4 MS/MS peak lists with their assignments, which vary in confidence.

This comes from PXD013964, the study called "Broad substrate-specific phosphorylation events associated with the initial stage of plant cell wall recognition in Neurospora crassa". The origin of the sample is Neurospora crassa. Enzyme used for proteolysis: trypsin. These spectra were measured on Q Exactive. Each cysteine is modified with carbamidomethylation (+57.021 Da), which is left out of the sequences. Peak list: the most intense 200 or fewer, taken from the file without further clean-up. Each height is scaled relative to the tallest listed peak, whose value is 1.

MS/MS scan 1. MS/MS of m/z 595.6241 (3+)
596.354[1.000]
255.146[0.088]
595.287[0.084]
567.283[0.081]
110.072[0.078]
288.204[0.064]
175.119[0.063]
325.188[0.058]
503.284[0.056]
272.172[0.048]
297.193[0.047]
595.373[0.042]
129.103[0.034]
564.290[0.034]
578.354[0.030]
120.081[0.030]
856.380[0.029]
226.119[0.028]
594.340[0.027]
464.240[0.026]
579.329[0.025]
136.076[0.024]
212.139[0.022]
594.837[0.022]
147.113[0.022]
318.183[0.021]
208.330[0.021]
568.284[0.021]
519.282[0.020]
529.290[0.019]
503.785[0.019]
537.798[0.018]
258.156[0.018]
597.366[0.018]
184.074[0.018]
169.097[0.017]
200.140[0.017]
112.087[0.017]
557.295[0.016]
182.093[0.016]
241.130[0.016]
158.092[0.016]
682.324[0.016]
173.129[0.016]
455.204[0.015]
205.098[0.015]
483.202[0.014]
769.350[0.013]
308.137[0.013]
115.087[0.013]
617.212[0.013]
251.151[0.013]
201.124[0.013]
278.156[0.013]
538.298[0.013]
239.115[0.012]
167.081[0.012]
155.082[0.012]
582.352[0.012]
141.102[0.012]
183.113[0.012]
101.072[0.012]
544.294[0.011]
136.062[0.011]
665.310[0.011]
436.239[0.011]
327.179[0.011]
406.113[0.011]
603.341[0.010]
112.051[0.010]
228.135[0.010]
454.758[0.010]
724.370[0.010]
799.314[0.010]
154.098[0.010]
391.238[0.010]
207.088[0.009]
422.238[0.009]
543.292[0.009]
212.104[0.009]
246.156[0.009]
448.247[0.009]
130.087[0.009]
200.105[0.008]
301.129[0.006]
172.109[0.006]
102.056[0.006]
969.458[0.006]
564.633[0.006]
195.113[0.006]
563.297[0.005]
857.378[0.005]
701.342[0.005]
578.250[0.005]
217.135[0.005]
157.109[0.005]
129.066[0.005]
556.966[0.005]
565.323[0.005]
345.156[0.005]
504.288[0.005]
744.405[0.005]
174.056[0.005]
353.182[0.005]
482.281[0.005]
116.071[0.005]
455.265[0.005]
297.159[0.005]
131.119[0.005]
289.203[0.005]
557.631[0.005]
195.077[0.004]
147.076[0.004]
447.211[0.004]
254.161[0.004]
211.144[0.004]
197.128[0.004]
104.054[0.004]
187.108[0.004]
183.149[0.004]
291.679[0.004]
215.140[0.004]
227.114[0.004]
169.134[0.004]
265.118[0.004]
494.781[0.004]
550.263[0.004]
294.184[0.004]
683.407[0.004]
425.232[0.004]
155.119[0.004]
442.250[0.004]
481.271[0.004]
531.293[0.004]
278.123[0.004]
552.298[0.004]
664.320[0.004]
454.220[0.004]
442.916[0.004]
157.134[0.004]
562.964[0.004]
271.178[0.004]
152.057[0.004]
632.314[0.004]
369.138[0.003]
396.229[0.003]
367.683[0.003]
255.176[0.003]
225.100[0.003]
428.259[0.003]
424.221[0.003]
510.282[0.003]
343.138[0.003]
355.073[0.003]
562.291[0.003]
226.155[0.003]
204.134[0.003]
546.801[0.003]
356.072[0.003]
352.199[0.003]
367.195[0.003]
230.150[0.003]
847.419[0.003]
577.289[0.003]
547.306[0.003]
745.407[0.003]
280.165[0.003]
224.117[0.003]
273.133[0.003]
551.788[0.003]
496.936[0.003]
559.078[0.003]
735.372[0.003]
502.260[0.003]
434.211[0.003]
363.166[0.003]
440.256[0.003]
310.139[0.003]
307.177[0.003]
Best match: QAYHLS(ph)PPQTPGRPR (0.99)
PTMs: phosphorylation on S6
Error: -0.8 ppm
Marked peaks: a1 at 101.072, imm. H at 110.072, imm. R-NH3 at 112.087, imm. Y at 136.076, y1-H2O at 157.109, y1-NH3 at 158.092, a2 at 172.109, y1 at 175.119, b2-H2O at 182.093, b2 at 200.105, y2-H2O at 254.161, y2-NH3 at 255.146, y2 at 272.172, y5 2+ at 291.679, b3-H2O at 345.156, b3 at 363.166, internal PPQT at 424.221, y8 2+ at 454.758, b4-NH3 at 483.202, y9 2+ at 503.284, y9 2+ isotope at 503.785, y9 2+ 2nd isotope at 504.288, y10-H3PO4 2+ at 537.798, y10-H3PO4 2+ isotope at 538.298, precursor-H3PO4 3+ at 562.964, precursor-H3PO4 3+ isotope at 563.297, y5-NH3 at 565.323, y5 at 582.352, b6-H3PO4 at 682.324, y13-H3PO4 2+ at 744.405

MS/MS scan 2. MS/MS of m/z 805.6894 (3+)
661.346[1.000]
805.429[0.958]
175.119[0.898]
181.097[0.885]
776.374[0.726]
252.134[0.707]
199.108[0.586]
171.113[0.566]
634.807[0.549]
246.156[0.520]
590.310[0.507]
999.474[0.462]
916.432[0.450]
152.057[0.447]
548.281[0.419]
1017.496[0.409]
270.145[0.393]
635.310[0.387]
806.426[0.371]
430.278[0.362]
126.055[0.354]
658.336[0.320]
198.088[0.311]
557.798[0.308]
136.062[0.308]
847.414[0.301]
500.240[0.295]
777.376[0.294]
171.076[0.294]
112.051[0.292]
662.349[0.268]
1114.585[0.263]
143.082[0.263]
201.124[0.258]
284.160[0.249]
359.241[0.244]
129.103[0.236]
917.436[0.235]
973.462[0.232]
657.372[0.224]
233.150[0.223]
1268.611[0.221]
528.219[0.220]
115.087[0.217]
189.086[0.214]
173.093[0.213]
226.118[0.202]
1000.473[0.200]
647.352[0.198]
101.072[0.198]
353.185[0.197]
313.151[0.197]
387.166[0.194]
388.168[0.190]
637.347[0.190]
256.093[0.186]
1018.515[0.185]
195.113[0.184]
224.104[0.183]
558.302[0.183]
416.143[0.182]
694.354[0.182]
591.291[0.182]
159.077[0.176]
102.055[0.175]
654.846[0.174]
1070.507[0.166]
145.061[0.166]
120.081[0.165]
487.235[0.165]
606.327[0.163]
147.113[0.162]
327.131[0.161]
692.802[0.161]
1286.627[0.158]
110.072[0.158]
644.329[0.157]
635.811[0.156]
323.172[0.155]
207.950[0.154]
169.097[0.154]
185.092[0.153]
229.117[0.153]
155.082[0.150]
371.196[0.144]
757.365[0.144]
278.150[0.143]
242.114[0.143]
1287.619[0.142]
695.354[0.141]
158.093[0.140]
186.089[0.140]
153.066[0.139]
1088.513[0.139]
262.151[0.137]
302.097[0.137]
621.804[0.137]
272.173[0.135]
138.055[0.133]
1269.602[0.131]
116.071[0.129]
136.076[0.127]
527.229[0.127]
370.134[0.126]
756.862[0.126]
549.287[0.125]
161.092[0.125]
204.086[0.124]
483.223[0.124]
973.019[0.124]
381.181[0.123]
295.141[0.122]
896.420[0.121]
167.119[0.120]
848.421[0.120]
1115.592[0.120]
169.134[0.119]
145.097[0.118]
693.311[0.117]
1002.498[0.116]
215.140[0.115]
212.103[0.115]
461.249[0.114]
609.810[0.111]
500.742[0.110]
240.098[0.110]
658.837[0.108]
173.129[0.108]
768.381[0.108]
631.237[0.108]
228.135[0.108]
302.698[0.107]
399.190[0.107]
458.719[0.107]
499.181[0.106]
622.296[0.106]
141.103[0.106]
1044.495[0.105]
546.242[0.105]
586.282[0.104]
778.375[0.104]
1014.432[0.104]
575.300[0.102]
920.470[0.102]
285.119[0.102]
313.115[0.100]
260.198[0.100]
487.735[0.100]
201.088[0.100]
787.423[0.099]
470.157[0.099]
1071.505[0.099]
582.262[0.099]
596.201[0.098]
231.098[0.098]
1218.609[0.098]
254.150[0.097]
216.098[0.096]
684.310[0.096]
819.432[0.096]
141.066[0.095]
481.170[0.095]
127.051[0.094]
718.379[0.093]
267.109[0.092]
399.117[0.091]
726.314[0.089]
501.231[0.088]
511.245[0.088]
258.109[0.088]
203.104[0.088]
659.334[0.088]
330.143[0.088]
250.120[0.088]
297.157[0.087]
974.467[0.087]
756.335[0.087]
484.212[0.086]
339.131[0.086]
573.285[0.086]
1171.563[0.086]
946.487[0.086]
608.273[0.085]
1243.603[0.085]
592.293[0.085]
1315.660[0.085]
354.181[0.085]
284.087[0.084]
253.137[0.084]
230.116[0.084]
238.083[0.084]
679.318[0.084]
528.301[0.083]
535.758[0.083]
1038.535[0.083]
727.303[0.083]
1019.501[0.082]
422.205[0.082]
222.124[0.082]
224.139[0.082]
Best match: GSANGEDISTVPTATS(ph)ADACALAR (0.95)
PTMs: phosphorylation on S16
Error: +1.8 ppm
Marked peaks: imm. E at 102.055, b2-H2O at 127.051, b2 at 145.061, y1-NH3 at 158.093, y1 at 175.119, b3-H2O at 198.088, b3 at 216.098, y2 at 246.156, internal PTA-H2O at 252.134, internal PTA-H2O isotope at 253.137, internal ADA at 258.109, internal PTA at 270.145, internal GED-H2O at 284.087, internal GED at 302.097, b4-NH3 at 313.115, b4 at 330.143, y3 at 359.241, b5-NH3 at 370.134, internal PTAT at 371.196, b5 at 387.166, internal NGED at 416.143, y4 at 430.278, y9-H3PO4 2+ at 458.719, b6-NH3 at 499.181, y5-NH3 at 573.285, y5 at 590.310, b7 at 631.237, y6 at 661.346, y6 isotope at 662.349, y13 2+ at 692.802, b8-H2O at 726.314, y7 at 776.374, y7 isotope at 777.376, y7 2nd isotope at 778.375, y8 at 847.414, y8 isotope at 848.421, y9-H3PO4 at 916.432, y9-H3PO4 isotope at 917.436, b11-NH3 at 1014.432, y11-H3PO4 at 1088.513, y13-H3PO4 at 1286.627, y13-H3PO4 isotope at 1287.619

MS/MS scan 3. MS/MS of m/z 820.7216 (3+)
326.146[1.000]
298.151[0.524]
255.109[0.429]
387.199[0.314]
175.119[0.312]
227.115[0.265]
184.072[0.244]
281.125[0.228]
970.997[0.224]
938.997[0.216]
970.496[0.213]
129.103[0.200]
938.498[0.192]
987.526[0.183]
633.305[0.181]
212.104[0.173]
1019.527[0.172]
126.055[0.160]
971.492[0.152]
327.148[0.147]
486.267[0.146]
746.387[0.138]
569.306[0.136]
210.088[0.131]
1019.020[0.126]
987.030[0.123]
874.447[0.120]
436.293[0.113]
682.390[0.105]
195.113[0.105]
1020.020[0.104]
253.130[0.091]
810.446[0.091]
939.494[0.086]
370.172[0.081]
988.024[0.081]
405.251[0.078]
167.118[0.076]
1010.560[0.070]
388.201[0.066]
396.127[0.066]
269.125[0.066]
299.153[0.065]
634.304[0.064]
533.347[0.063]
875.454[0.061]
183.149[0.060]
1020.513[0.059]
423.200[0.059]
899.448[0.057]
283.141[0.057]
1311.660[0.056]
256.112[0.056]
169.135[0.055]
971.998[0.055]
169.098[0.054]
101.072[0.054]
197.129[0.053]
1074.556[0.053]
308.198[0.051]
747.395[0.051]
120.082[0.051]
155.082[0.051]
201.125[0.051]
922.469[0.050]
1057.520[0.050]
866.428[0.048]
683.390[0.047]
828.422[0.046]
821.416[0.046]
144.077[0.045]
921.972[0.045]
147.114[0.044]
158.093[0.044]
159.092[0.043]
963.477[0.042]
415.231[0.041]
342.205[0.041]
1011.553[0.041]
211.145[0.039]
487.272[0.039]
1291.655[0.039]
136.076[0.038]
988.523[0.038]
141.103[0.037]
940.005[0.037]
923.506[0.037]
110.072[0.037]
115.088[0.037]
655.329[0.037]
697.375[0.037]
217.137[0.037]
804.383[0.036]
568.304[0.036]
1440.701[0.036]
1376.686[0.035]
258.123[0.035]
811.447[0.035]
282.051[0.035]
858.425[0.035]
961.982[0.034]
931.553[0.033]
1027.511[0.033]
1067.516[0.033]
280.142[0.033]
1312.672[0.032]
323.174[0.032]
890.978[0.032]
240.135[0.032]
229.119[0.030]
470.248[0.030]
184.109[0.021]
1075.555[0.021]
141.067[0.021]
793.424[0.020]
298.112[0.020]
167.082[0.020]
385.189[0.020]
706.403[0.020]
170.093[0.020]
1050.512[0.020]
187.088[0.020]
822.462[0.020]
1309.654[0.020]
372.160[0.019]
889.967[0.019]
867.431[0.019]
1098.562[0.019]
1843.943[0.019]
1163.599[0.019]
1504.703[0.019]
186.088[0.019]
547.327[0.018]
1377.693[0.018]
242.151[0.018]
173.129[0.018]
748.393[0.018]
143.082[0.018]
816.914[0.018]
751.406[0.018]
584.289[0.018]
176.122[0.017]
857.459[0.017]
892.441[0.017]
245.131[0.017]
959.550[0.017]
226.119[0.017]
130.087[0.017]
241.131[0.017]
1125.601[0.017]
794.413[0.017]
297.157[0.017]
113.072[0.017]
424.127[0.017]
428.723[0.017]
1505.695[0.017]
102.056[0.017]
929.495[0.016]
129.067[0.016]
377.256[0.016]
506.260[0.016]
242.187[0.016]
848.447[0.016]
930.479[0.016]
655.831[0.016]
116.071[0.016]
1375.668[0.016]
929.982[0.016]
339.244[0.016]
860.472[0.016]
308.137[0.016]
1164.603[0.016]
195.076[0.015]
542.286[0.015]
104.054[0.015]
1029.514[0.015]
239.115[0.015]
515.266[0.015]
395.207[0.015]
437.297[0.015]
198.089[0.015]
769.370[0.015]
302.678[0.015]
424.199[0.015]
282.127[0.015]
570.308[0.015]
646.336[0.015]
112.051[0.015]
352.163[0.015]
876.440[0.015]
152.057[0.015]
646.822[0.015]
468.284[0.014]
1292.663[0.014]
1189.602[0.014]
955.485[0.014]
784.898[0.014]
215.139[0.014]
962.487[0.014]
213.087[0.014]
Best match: GGS(ph)AAPPPLKEGEDSLQIM(ox)VPDR (0.99)
PTMs: phosphorylation on S3 and oxidation on M19
Error: +1.1 ppm
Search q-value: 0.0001
Marked peaks: imm. Q at 101.072, imm. E at 102.056, imm. M at 104.054, internal AA-CO at 115.088, internal AP-CO at 141.103, internal AA at 143.082, y1-NH3 at 158.093, internal PP-CO at 167.118, internal AP at 169.098, internal VP-CO at 169.135, internal SL-CO at 173.129, y1 at 175.119, y1 isotope at 176.122, internal PL-CO at 183.149, b3-H3PO4 at 184.072, internal PP at 195.113, internal VP at 197.129, internal SL at 201.125, internal PL at 211.145, internal PD at 213.087, internal AAP at 240.135, internal LQ at 242.151, internal LK at 242.187, b4-H3PO4 at 255.109, b4-H3PO4 isotope at 256.112, b3 at 282.051, internal PPL at 308.198, b5-H3PO4 at 326.146, b5-H3PO4 isotope at 327.148, y3-NH3 at 370.172, y3 at 387.199, y3 isotope at 388.201, a5 at 396.127, internal PPPL at 405.251, b6-H3PO4 at 423.200, b5 at 424.127, b6-H3PO4 isotope at 424.199, y7-H2O 2+ at 428.723, internal PPLK at 436.293, internal PPLK isotope at 437.297, internal PLKE at 468.284, y4 at 486.267, y4 isotope at 487.272, internal PPPLK at 533.347, y5-CH4SO at 569.306, y5-CH4SO isotope at 570.308, y5 at 633.305, y5 isotope at 634.304, y6-CH4SO at 682.390, y6-CH4SO isotope at 683.390, y6 at 746.387, y6 isotope at 747.395, y6 2nd isotope at 748.393, y7-CH4SO at 810.446, y7-CH4SO isotope at 811.447, y7 at 874.447, y7 isotope at 875.454, y16-CH4SO 2+ at 889.967, y16 2+ at 921.972, y16 2+ isotope at 922.469, y17-CH4SO 2+ at 938.498, y17-CH4SO 2+ isotope at 938.997, y17-CH4SO 2+ 2nd isotope at 939.494, y17-NH3 2+ at 961.982, y17-NH3 2+ isotope at 962.487, y17 2+ at 970.496, y17 2+ isotope at 970.997, y17 2+ 2nd isotope at 971.492, y17 2+ 3rd isotope at 971.998, y8 at 987.526, y8 isotope at 988.523, y9-CH4SO at 1010.560, y18 2+ at 1019.020, y18 2+ isotope at 1019.527, y18 2+ 2nd isotope at 1020.020, y18 2+ 3rd isotope at 1020.513, y9 at 1074.556, y9 isotope at 1075.555, y10 at 1189.602, y12-CH4SO at 1311.660, y12-CH4SO isotope at 1312.672, y12 at 1375.668, y13-CH4SO at 1440.701, y13 at 1504.703, y13 isotope at 1505.695

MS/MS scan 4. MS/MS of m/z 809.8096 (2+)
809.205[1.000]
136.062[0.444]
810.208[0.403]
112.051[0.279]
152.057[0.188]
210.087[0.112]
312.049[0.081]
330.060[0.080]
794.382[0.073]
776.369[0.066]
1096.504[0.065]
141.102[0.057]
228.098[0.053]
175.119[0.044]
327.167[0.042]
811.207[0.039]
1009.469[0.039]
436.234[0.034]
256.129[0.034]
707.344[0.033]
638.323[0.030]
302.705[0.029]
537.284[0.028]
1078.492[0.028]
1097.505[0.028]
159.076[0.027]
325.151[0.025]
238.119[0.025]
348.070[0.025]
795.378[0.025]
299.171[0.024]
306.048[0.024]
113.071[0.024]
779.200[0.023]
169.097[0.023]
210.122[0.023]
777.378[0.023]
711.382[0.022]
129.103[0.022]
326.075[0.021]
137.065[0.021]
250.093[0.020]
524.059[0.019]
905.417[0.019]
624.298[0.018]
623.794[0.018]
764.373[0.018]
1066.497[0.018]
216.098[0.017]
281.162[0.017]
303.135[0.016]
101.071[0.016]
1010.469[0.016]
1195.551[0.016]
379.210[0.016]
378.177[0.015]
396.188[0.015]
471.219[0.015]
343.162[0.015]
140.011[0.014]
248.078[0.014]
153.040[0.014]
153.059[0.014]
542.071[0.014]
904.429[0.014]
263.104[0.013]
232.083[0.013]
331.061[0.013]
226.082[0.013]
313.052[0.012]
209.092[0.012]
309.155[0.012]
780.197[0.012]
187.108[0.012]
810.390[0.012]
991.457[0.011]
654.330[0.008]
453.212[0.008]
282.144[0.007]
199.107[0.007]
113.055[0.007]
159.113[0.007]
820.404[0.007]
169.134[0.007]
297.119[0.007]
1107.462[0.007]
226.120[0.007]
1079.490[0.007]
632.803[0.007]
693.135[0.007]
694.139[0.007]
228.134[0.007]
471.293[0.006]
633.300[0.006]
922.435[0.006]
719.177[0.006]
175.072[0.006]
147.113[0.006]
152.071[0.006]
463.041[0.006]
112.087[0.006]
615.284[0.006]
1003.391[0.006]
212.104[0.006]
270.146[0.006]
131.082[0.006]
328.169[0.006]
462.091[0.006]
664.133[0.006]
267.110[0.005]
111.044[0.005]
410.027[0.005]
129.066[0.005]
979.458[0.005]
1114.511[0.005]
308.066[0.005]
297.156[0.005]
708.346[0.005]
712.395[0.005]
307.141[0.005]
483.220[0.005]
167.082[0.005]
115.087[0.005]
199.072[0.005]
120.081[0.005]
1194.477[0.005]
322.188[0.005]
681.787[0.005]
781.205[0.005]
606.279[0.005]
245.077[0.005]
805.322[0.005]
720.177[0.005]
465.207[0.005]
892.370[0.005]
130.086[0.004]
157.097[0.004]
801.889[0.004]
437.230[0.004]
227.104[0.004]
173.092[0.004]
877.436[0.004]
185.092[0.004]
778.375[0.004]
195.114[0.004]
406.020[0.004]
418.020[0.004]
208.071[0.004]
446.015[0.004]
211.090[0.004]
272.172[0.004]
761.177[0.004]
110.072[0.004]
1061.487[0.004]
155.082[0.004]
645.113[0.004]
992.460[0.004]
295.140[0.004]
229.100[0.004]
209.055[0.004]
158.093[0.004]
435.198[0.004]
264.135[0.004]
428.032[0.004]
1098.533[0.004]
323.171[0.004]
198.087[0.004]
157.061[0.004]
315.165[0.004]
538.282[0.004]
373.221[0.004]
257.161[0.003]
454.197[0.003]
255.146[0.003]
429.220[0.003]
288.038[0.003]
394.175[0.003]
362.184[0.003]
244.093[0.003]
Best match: ASS(ph)VSSQSS(ph)TTGGFR (0.80); ASS(ph)VSSQS(ph)STTGGFR (0.15)
Marked peaks, assuming the first: imm. Q at 101.071, imm. R-NH3 at 112.087, imm. F at 120.081, a2 at 131.082, y1-NH3 at 158.093, b2 at 159.076, y1 at 175.119, b3-H3PO4 at 228.098, b3-H3PO4 isotope at 229.100, b3-H2O at 308.066, y2 at 322.188, b3 at 326.075, b4-H3PO4 at 327.167, b4-H3PO4 isotope at 328.169, y3-NH3 at 362.184, y3 at 379.210, y4 at 436.234, y5 at 537.284, y6 at 638.323, y13-H3PO4 2+ at 681.787, y7-H3PO4 at 707.344, y7-H3PO4 isotope at 708.346, y8-H3PO4 at 794.382, y7 at 805.322, y8 at 892.370, y9-H3PO4 at 922.435, y9-NH3 at 1003.391, y10-H3PO4 at 1009.469, y10-H3PO4 isotope at 1010.469, y11-H3PO4 at 1096.504, y11-H3PO4 isotope at 1097.505, y10 at 1107.462, y11 at 1194.477, y12-H3PO4 at 1195.551